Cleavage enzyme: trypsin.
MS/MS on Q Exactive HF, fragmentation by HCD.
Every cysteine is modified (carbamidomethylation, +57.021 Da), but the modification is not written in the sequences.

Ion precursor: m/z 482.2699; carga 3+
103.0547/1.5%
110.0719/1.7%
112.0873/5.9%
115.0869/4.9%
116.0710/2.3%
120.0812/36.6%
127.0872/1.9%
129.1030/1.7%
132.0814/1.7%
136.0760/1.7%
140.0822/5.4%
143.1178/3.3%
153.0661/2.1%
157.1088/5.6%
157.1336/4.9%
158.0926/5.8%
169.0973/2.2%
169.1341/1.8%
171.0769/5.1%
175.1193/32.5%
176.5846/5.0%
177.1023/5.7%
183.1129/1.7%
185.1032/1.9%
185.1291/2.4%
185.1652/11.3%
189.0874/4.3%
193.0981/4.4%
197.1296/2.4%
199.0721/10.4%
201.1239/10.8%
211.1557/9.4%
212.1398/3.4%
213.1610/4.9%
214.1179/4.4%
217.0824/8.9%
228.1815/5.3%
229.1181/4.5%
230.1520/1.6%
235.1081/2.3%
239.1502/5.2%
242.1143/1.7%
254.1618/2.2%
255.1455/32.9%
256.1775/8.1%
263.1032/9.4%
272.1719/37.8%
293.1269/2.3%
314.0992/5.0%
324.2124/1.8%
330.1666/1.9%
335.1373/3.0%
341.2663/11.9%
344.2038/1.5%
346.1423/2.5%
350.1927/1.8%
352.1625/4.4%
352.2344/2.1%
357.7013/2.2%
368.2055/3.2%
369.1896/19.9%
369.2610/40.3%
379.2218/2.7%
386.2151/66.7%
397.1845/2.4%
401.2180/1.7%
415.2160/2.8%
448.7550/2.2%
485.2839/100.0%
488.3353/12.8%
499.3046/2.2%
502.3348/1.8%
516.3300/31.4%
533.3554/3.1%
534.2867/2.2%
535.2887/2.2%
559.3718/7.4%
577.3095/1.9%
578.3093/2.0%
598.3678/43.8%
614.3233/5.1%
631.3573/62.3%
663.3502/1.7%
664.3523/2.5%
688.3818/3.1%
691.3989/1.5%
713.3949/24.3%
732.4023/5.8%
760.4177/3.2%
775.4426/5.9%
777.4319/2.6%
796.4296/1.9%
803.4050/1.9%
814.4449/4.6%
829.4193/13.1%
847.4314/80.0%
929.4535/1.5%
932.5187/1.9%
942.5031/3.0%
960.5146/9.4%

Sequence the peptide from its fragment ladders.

In neutral form, the 3+ precursor at m/z 482.2699 has a mass of 1443.788 Da.

From the C-terminus, the y series, with water plus one proton (19.018) as its origin:
y1 175.1193: +156.1015 = R
y2 272.1719: +97.0526 = P
y3 386.2151: +114.0432 = N
y4 485.2839: +99.0688 = V
y5 598.3678: +113.0839 = L/I
y6 713.3949: +115.0271 = D
y7 814.4449: +101.0500 = T
How far from the last y ion to MH+? 630.35 = a gap, left open

b ions read from the N-terminal end; the starting point is a proton (1.007):
b2 256.1775: +255.1702 = possibly R + V (order not shown)
b3 369.2610: +113.0835 = L/I
b4 516.3300: +147.0690 = F
b5 631.3573: +115.0273 = D
b6 732.4023: +101.0450 = T
b7 847.4314: +115.0291 = D
b8 960.5146: +113.0832 = L/I

What the steps support is <gap 255.1702>LFDTDLVNPR; they leave the rest open. Leu and Ile weigh the same, so both are written L.

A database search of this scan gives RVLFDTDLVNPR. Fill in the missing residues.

255.1702: RV, 255.170 by calculation
Whole peptide: calculated 1443.783 Da, measured 1443.788.

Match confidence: high
Peak labels:
y1 +R: 175.1193
y2 +P: 272.1719
y3 +N: 386.2151
y4 +V: 485.2839
y5 +L: 598.3678
y6 +D: 713.3949
y7 +T: 814.4449
b2 +RV: 256.1775
b3 +L: 369.2610
b4 +F: 516.3300
b5 +D: 631.3573
b6 +T: 732.4023
b7 +D: 847.4314
b8 +L: 960.5146
y1-18: 157.1088
y1-17: 158.0926
y2-18: 254.1618
y2-17: 255.1455
y3-18: 368.2055
y3-17: 369.1896
y7-18: 796.4296
b2-17: 239.1502
b3-17: 352.2344
b4-17: 499.3046
b6-18^2+: 357.7013
b7-18: 829.4193
b7-18^2+: 415.2160
b8-18: 942.5031
b10-18^2+: 578.3093
a2: 228.1815
a3: 341.2663
a4: 488.3353
a8: 932.5187
internal VL-28: 185.1652
internal DT-28: 189.0874
internal DT-18: 199.0721
internal DL-28: 201.1239
internal VL: 213.1610
internal VN: 214.1179
internal DT: 217.0824
internal DL: 229.1181
internal FD-28: 235.1081
internal FD: 263.1032
internal TDL: 330.1666
imm R-17: 112.0873
imm F: 120.0812